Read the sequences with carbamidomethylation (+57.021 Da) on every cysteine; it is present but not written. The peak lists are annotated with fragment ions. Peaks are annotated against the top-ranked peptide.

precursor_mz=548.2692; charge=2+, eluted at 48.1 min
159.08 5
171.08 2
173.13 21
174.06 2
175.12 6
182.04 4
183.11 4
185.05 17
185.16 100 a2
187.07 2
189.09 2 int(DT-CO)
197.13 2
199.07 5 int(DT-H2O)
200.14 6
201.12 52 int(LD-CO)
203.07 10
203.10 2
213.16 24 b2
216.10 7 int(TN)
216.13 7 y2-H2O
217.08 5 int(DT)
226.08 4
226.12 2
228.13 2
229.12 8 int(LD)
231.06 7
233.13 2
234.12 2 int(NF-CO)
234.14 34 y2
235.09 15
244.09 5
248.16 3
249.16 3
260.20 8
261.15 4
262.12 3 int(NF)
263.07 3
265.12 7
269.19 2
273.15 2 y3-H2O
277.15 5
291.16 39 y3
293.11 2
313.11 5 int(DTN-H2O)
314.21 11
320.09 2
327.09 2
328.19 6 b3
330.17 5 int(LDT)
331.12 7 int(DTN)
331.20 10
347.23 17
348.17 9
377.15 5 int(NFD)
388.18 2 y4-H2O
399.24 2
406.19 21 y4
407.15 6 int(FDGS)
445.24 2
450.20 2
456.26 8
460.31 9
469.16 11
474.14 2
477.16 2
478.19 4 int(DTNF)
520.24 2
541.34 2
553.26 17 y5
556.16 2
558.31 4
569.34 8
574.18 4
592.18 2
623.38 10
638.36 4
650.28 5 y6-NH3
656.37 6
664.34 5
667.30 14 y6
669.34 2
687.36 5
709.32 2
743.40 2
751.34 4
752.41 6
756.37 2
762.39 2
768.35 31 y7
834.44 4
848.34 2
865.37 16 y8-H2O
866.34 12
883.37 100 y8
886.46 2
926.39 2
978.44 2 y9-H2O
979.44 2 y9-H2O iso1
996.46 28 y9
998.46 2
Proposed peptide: VLDTNFDGSK - 0.99
Formula: C47H74N12O18 | Monoisotopic mass: 1094.5244 Da | Intensity explained: 63% | Residues the ladder does not order: S9-K10

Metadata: Protease used: trypsin. MS used: Q Exactive.